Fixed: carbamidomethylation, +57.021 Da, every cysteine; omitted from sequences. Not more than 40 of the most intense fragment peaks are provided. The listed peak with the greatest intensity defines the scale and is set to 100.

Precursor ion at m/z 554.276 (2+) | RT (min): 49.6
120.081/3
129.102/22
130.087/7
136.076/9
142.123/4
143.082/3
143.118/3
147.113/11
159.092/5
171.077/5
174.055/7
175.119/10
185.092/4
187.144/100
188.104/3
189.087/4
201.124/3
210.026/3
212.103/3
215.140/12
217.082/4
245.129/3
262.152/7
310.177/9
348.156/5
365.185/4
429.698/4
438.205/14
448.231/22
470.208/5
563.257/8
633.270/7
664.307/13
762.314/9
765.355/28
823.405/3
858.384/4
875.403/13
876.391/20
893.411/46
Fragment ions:
175.119 → y1
262.152 → y2
448.231 → y3
563.257 → y4
664.307 → y5
765.355 → y6
893.411 → y7
215.140 → b2
875.403 → y7-H2O
876.391 → y7-NH3
438.205 → y7-H2O^2+
187.144 → a2
189.087 → int TD-CO
217.082 → int TD
159.092 → imm W
Possible peptides:
#1 TIQTTDWSR (prob. 99%)
Modifications: none | Molecular formula: C47H74N14O17 | Theoretical neutral mass: 1106.5356 Da | Share of listed intensity explained: 68% | Cleavages seen: 7 of 8 | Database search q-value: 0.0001 | Protein: Uncharacterized protein (A0A8R1WJ16) | Residues: 403-411 | Protein's organism: Bombyx mori | Measured neutral mass: 1106.537 Da

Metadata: Source species: Bombyx mori. Sample details: material: whole animal; time: egg, freshly laid (white); stage: egg. The peptides result from digestion with trypsin. Tandem mass spectra were obtained on Orbitrap Exploris 480 by means of HCD fragmentation.